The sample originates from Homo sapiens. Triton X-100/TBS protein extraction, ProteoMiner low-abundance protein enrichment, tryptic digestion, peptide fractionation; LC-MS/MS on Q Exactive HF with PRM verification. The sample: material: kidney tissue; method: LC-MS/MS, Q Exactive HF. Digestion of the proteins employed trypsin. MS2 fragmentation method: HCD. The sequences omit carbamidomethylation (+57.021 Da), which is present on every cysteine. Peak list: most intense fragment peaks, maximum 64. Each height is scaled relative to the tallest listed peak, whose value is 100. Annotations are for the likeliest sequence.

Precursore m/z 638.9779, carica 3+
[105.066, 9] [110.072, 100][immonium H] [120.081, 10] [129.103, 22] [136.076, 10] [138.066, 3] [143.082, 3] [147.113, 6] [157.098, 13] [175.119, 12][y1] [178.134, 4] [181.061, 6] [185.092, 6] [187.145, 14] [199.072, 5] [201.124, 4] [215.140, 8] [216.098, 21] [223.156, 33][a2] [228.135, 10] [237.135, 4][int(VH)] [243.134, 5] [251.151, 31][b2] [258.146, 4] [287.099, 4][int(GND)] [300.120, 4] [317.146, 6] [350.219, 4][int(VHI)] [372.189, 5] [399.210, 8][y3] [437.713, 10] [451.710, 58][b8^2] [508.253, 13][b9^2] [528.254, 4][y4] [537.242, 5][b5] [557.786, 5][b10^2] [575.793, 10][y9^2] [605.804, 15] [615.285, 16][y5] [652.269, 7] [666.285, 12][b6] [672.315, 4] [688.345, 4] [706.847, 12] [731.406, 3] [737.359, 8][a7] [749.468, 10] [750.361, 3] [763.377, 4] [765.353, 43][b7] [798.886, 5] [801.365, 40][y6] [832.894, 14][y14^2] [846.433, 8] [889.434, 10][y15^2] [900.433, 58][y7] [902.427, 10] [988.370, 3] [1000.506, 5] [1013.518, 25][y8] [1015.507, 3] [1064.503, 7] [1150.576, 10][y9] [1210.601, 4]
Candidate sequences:
* HLGNDEVHIVWSEHSR (prob. 0.99)
Elemental formula: C83H123N27O26 | Monoisotopic mass: 1913.9133 Da | Cleavages seen: 12 of 15 | Protein match: Ral GTPase-activating protein subunit alpha-2 (RALGAPA2, Q2PPJ7) | Protein's organism: Homo sapiens | Residues whose order the peaks leave open: G3-D5, H14-S15